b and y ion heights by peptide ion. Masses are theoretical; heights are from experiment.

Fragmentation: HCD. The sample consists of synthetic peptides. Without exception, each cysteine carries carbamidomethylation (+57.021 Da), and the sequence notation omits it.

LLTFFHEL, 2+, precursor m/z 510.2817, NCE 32
132.102 4 y1
227.175 46 b2
261.145 2 y2
328.223 6 b3
346.674 2 y5 2+
398.203 86 y3
444.734 14 b7 2+
545.272 42 y4
692.340 23 y5
793.388 100 y6
888.461 12 b7
906.472 19 y7

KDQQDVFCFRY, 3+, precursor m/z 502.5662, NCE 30
182.081 7 y1
243.129 2 y3 2+
244.129 3 b2
250.627 3 b4 2+
308.140 16 b5 2+
323.144 10 y4 2+
338.182 5 y2
357.674 1 b6 2+
372.188 4 b3
396.679 18 y5 2+
485.251 44 y3
500.246 7 b4
615.273 91 b5
645.281 100 y4
662.809 2 b10 2+
714.342 46 b6
792.350 91 y5
861.410 8 b7
891.418 5 y6
1006.445 2 y7

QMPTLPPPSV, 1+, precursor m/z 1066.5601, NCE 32
205.118 1 y2
260.106 3 b2
302.171 12 y3
357.159 3 b3
399.224 42 y4
458.207 1 b4
496.277 100 y5
571.291 3 b5
609.361 1 y6
668.344 2 b6
807.461 2 y8

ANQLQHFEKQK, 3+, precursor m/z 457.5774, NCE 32
147.113 100 y1
186.087 57 b2
275.171 25 y2
314.146 19 b3
340.192 6 y5 2+
403.266 29 y3
408.722 40 y6 2+
472.751 12 y7 2+
529.293 51 y8 2+
532.309 31 y4
555.289 7 b5
593.322 25 y9 2+
650.344 32 y10 2+
679.377 53 y5
816.436 49 y6
944.495 10 y7
1057.579 7 y8

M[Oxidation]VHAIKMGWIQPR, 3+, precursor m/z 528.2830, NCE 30
175.119 13 y1
247.111 16 b2
272.172 35 y2
384.170 19 b3
400.230 52 y3
414.217 13 b7 2+
455.207 19 b4
508.279 29 y8 2+
513.314 90 y4
535.767 3 b9 2+
564.821 10 y9 2+
568.291 29 b5
600.340 39 y10 2+
668.869 97 y11 2+
696.386 13 b6
699.394 32 y5
718.403 10 y12 2+
756.415 100 y6
887.456 39 y7
1015.551 19 y8
1128.635 6 y9
1199.672 3 y10

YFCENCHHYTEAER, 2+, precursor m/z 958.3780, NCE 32
175.119 49 y1
304.162 10 y2
311.139 19 b2
375.199 36 y3
453.209 2 y7 2+
471.170 18 b3
504.241 18 y4
521.739 7 y8 2+
600.212 6 b4
601.754 8 y9 2+
605.289 50 y5
658.775 16 y10 2+
723.297 10 y11 2+
768.352 79 y6
771.282 2 b11 2+
803.312 65 y12 2+
871.322 3 b13 2+
874.286 7 b6
876.846 27 y13 2+
905.411 100 y7
1011.345 17 b7
1042.470 49 y8
1148.404 21 b8
1202.501 20 y9
1311.467 9 b9
1316.544 20 y10
1412.515 3 b10
1445.586 13 y11
1541.557 4 b11
1605.617 14 y12
1741.637 6 b13